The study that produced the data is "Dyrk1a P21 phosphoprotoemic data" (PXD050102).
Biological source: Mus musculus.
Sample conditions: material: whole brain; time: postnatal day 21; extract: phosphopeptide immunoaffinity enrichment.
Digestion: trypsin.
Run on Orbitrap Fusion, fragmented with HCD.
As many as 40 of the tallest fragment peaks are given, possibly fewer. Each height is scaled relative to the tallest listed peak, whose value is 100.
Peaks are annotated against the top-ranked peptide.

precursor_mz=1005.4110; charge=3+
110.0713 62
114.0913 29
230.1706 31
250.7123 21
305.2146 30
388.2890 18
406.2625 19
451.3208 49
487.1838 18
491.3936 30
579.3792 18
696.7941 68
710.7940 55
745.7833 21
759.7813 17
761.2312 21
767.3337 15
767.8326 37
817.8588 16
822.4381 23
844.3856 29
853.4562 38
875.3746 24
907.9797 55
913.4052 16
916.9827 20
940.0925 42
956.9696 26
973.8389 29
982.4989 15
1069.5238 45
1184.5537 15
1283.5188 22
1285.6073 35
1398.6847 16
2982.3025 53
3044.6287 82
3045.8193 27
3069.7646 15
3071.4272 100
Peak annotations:
mz,ion
451.3208,y1
579.3792,y2
853.4562,y4
982.4989,y5
1069.5238,y6
1184.5537,y7
1285.6073,y8
1398.6847,y9
406.2625,b1
844.3856,b4
913.4052,b5-H3PO4
759.7813,b10-H3PO4++
110.0713,imm. H
305.2146,tag ion
Peptide candidates:
* [TMTpro]-TC[Carbamidomethyl]YDS[Phospho]EDS[Phospho]GHLTDSEC[Carbamidomethyl]NQK[TMTpro] | 0.99
Mods: a TMTpro tag on the N-terminus, carbamidomethylation on C2, phosphorylation on S5, phosphorylation on S8, carbamidomethylation on C16 and a TMTpro tag on K19 | Error: +3.5 ppm | Share of listed intensity explained: 31% | Cleavages seen: 10 of 18 | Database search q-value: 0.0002 | From protein: Ubiquitin carboxyl-terminal hydrolase 54 (Usp54, Q8BL06) | Residues: 374-392 | Stretches of unproven order: C2-D4, S5-H10, C16-N17